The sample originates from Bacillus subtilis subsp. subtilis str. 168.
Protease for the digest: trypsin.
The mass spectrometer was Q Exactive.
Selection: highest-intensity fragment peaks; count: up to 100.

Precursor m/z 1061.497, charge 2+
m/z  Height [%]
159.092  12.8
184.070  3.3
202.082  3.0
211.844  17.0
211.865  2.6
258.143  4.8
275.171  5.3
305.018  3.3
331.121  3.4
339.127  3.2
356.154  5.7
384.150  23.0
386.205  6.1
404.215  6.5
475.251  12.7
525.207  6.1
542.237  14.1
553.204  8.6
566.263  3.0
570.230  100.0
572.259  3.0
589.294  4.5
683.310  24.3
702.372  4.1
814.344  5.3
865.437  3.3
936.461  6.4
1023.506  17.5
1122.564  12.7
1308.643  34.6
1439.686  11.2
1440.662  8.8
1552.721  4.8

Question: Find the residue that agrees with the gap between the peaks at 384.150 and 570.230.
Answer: It works out to 186.080, which fits tryptophan (W) (residue mass 186.079).

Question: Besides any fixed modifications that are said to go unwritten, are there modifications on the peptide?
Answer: Yes, it is modified: cyclisation to pyroglutamate on the N-terminus.

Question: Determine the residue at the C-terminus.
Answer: It is lysine (K).

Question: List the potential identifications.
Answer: [Gln->pyro-Glu]-QASNWLMGEVSAYLNAEQK [0.99]

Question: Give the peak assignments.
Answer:
W immonium: 159.092
int SN-H2O: 184.070
int SN: 202.082
y2-NH3: 258.143
y2: 275.171
a4: 356.154
b4: 384.150
y3-H2O: 386.205
y3: 404.215
y4: 475.251
a5: 542.237
b5-NH3: 553.204
b5: 570.230
y5-NH3: 572.259
y5: 589.294
b6: 683.310
y6: 702.372
b7: 814.344
y7: 865.437
y8: 936.461
y9: 1023.506
y10: 1122.564
y12: 1308.643
y13: 1439.686

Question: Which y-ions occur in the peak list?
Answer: y2, y3, y4, y5, y6, y7, y8, y9, y10, y12 and y13.

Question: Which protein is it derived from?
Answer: Aspartyl/glutamyl-tRNA(Asn/Gln) amidotransferase subunit B (gatB, O30509), residues 340 to 358.